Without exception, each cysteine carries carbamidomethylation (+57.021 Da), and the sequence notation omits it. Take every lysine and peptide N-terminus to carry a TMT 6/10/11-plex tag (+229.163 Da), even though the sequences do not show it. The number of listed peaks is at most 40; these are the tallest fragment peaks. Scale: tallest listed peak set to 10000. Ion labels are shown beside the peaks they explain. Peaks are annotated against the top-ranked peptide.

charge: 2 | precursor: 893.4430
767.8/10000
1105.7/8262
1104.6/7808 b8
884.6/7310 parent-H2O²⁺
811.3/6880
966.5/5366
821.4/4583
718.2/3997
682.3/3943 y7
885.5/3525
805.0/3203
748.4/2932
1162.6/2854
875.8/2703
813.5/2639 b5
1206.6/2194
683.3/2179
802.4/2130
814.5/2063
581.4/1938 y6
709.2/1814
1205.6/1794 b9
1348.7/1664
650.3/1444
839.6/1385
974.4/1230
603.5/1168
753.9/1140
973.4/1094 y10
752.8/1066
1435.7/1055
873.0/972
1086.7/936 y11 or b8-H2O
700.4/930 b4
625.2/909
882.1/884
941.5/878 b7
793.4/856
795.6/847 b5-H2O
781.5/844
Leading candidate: VNQELAGYTGGDVSF
P(correct): 90%
Mods: only the fixed ones | Calculated mass: 1784.8784 Da | Precursor error: -3.9 ppm | Matched intensity: 28% | Cleavages seen: 5 of 14 | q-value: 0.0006 | Order taken from the database: V1-E4, A6-G7, G10-F15

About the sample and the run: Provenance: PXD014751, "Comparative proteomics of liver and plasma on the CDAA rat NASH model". The sample derives from Rattus norvegicus. Cleaved with trypsin. Fragmentation was carried out by CID, with Orbitrap Fusion Lumos as the instrument. Expect fragment mass errors of up to 0.5 m/z.